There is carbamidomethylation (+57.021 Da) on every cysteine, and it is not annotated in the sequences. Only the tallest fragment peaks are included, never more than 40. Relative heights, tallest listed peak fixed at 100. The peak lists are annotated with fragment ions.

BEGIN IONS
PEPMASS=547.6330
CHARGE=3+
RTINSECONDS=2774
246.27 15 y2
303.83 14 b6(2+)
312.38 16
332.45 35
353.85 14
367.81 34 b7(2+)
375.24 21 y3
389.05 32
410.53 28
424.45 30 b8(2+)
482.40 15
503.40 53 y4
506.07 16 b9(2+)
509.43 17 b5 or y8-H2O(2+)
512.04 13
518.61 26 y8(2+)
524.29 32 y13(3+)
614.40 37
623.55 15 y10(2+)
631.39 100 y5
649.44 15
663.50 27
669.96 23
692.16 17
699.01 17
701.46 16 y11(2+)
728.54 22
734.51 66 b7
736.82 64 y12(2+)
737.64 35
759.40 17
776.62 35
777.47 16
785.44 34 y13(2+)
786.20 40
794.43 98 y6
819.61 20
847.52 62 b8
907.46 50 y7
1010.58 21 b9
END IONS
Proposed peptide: APARLPQLYQQEAR (prob. 99%)
Chemical formula: C72H117N23O21 | Theoretical neutral mass: 1639.8794 Da | Error: -1.4 ppm | Cleavages seen: 11 of 13 | Organism: Pogona vitticeps | Precursor neutral mass: 1639.877 Da | Order not shown by the fragments: L5-P6, A13-R14

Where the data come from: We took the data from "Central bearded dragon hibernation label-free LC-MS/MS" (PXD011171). Biological source: Pogona vitticeps. Digested with trypsin. Instrument used: Orbitrap Fusion Lumos. Fragments were measured at unit resolution, so match them within 0.5 m/z.